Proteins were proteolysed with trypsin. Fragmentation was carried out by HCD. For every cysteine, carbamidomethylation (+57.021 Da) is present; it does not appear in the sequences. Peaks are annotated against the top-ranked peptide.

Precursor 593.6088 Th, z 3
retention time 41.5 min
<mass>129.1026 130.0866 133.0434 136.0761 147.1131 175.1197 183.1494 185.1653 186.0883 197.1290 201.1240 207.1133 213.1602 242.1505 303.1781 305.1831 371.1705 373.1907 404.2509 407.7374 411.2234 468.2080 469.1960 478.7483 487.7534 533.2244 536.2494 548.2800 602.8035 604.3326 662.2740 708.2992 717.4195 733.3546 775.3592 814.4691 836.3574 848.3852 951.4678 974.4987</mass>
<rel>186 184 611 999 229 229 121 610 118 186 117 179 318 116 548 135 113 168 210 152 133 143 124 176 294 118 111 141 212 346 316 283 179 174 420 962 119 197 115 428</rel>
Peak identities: 136.0761 (Imm-Y); 175.1197 (y_1); 242.1505 (b_2); 303.1781 (y_2); 468.2080 (b_4-H2O); 469.1960 (b_4-NH3); 662.2740 (y_5); 775.3592 (y_6)
Putative IDs:
* QIEDLNYQLEDDQR [tentative, 55%]
* QLEDLNYQLEDDQR [speculative, 35%]
These differ only by I and L, which have the same mass.